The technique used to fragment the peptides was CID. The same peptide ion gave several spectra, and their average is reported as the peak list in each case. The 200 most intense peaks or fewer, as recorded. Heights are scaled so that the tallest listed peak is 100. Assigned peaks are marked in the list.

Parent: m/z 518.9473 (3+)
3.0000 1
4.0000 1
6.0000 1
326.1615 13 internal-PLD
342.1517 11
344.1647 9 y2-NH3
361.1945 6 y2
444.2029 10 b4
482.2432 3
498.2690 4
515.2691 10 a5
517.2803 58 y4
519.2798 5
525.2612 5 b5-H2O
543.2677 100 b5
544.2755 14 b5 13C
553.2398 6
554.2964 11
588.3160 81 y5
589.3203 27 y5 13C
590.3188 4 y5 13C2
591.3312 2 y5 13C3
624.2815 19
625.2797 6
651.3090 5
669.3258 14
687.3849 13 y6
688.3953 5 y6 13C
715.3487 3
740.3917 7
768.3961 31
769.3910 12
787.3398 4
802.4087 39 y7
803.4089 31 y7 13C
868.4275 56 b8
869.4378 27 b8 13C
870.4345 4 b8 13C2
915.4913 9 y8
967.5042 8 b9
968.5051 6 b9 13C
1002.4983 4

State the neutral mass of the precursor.
1553.820 Da, which is the difference m/z − 1.00728 multiplied by 3.

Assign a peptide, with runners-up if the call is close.
1) KEDAVPLDVAGVWR, very high

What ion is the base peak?
At m/z 543.2677 the ion is b5, which denotes the first 5 residues (KEDAV), charge 1+.